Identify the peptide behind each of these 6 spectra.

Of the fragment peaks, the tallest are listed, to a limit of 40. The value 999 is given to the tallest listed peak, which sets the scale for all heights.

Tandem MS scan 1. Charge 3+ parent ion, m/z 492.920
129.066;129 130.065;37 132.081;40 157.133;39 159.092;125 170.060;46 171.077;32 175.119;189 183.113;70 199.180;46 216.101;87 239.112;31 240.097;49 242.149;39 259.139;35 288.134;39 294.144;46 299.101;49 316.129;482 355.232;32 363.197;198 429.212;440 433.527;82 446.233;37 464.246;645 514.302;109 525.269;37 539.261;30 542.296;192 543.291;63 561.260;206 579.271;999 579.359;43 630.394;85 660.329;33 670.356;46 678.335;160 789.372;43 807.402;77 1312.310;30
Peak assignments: 175.12 y_1+ +R, 363.20 y_3+ +ST, 464.25 y_4+ +T, 579.27 y_5+ +D, 678.34 y_6+ +V, 316.13 b_2+ +WE, 429.21 b_3+ +L, 542.30 b_4+ +L, 670.36 b_5+ +Q, 259.14 y_2-NH3+, 446.23 y_4-H2O+, 561.26 y_5-H2O+, 660.33 y_6-H2O+, 789.37 y_7-NH3+, 288.13 a_2+, 514.30 a_4+, 242.15 int. LQ, 355.23 int. LLQ, 159.09 imm(W)
Best match: WELLQQVDTSTR isolated at M+1 - strong, 90%
Monoisotopic mass: 1474.7416 Da
Neutral mass: 1475.738 Da (M+1 peak)

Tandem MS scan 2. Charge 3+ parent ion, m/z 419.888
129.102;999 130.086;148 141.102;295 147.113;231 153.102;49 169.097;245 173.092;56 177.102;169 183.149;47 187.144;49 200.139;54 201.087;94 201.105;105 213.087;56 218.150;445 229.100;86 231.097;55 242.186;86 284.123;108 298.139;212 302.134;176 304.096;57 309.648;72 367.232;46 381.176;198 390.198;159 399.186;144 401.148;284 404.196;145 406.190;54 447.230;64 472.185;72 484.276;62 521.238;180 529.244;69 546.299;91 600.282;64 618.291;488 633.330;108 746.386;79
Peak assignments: 147.11 y_1+ +K, 218.15 y_2+ +A, 390.20 y_4+ +GN(deam), 521.24 y_5+ +M, 618.29 y_6+ +P, 309.65 y_6++, 746.39 y_7+ +K, 169.10 b_2+ +PA, 298.14 b_3+ +E, 399.19 b_4+ +T, 129.10 y_1-H2O+, 130.09 y_1-NH3+, 200.14 y_2-H2O+, 381.18 b_4-H2O+, 141.10 a_2+, 173.09 int. AE-CO, 201.09 int. AE, 201.11 int. PM-CO, 213.09 int. ET-H2O, 229.10 int. PM, 231.10 int. ET, 242.19 int. LK, 284.12 int. AET-H2O, 302.13 int. AET, 304.10 int. MGN(deam), 401.15 int. PMGN(deam), 472.19 int. PMGN(deam)A
Best match: PAETLKPMGN(deam)AK - very strong, 99%
Monoisotopic mass: 1256.6435 Da
Neutral mass: 1256.642 Da

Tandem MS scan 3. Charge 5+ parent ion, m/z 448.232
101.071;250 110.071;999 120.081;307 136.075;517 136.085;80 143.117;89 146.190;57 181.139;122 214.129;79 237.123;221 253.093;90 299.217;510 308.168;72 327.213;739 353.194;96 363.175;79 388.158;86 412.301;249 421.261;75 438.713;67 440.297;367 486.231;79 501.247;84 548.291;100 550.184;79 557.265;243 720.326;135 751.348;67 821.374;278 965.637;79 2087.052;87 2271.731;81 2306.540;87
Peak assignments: 486.23 y_4+, 557.27 y_5+ +A, 720.33 y_6+ +Y, 821.37 y_7+ +T, 214.13 b_2+ +RG, 327.21 b_3+ +L, 440.30 b_4+ +L, 353.19 y_3-H2O+, 299.22 a_3+, 412.30 a_4+, 253.09 int. DH, 101.07 imm(Q), 110.07 imm(H), 136.08 imm(Y)
Best match: RGLLQDDAHPTLVTYADHSK - strong, 90%
Monoisotopic mass: 2236.1236 Da
Neutral mass: 2236.124 Da

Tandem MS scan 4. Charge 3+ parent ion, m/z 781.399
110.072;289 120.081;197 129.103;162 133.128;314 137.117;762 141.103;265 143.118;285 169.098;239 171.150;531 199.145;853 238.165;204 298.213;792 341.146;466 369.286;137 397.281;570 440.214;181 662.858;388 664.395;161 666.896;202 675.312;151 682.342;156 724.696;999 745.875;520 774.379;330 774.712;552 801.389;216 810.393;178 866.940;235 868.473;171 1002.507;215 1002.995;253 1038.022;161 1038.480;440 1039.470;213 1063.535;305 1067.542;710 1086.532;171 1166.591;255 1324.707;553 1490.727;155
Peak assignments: 675.31 y_7+, 1038.48 y_10+ +PHE, 1490.73 y_14+, 745.88 y_14++, 810.39 y_15++ +E, 866.94 y_16++ +L, 1002.51 y_19++ +GDV, 1038.02 y_20++ +A, 1086.53 y_21++ +P, 724.70 y_21+++, 129.10 y_1-H2O+, 801.39 y_15-H2O++, 143.12 a_2+, 341.15 int. PAGD, 440.21 int. PAGDV, 110.07 imm(H)
Best match: GLPAGDVLEPVQKPHEGPGEMGK - strong, 90%
Monoisotopic mass: 2341.1736 Da
Neutral mass: 2341.175 Da

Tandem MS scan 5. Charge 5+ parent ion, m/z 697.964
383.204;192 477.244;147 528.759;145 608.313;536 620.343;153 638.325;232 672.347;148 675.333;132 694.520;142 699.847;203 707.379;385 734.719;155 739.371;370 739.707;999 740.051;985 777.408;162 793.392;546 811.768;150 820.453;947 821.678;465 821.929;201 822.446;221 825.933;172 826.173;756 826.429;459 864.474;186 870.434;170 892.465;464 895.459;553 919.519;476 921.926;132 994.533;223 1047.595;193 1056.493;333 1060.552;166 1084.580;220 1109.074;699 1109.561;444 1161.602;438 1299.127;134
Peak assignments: 620.34 y_5+, 820.45 y_7+ +SL, 919.52 y_8+ +V, 1047.60 y_9+ +Q, 825.93 y_14++, 1060.55 y_18++, 707.38 y_18+++, 1109.07 y_19++ +P, 739.71 y_19+++, 777.41 y_20+++ +L, 793.39 b_7+, 892.47 b_8+ +V, 675.33 b_12-NH3++, 864.47 a_8+, 383.20 int. PRE, 608.31 int. PREPQ
Best match: GQPREPQVYTLPPSREEMTKNQVSLTC(cam)LVK - strong, 90%
Monoisotopic mass: 3484.7807 Da
Neutral mass: 3484.784 Da

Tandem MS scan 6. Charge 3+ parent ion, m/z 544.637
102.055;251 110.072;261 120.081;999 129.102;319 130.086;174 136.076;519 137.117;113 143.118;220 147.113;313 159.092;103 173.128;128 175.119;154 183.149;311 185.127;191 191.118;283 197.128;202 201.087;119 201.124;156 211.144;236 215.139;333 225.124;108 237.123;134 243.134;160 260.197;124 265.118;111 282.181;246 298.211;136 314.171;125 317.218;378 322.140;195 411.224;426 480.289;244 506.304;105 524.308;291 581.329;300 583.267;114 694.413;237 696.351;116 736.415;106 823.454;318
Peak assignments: 147.11 y_1+ +K, 260.20 y_2+ +I, 317.22 y_3+ +G, 581.33 y_5+ +TY, 694.41 y_6+ +L, 823.45 y_7+ +E, 211.14 b_2+ +PL, 282.18 b_3+ +A, 411.22 b_4+ +E, 524.31 b_5+ +I, 696.35 b_7+ +DG, 129.10 y_1-H2O+, 130.09 y_1-NH3+, 183.15 a_2+, 185.13 int. LA, 197.13 int. LT-H2O, 201.09 int. AE, 215.14 int. LT, 225.12 int. EI-H2O, 237.12 int. TY-CO, 243.13 int. EI, 265.12 int. TY, 314.17 int. LAE, 322.14 int. TYG, 102.06 imm(E), 136.08 imm(Y)
Best match: PLAEIDGIELTYGIK - very strong, 99%
Monoisotopic mass: 1630.8818 Da
Neutral mass: 1630.889 Da

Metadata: In terms of species, the sample is from Homo sapiens. Protein digestion was performed with trypsin. These are HCD spectra.